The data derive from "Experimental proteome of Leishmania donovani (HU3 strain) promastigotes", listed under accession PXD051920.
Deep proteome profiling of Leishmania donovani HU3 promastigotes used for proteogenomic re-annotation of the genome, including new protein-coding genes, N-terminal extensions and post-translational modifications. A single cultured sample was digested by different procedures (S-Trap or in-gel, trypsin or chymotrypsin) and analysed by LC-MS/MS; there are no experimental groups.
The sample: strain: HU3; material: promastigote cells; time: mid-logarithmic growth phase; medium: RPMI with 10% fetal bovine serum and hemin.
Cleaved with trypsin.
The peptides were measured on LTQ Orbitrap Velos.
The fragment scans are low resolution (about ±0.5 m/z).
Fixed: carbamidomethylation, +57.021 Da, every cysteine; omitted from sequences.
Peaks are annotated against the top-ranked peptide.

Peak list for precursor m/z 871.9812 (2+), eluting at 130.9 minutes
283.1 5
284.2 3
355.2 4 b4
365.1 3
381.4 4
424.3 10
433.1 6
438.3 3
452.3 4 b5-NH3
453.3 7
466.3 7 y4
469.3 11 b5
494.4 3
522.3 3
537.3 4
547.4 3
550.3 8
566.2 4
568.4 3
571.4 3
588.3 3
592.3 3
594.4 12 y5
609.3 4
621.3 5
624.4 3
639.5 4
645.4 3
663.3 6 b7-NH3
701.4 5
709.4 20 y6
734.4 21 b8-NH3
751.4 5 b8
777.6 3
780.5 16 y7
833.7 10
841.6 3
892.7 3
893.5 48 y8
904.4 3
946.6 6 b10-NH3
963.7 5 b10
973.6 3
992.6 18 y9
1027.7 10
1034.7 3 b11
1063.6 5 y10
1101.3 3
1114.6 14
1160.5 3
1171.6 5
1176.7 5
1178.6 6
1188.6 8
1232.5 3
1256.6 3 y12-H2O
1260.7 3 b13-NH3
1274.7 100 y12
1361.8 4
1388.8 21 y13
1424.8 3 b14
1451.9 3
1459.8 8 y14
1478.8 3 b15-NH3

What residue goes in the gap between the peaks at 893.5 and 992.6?
The two peaks differ by 99.1; this matches valine (V), residue mass 99.1.

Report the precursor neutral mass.
1741.948 Da, which is the difference m/z − 1.00728 multiplied by 2.

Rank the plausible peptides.
IVAANPNAVLADQFATK (near certain, 99%)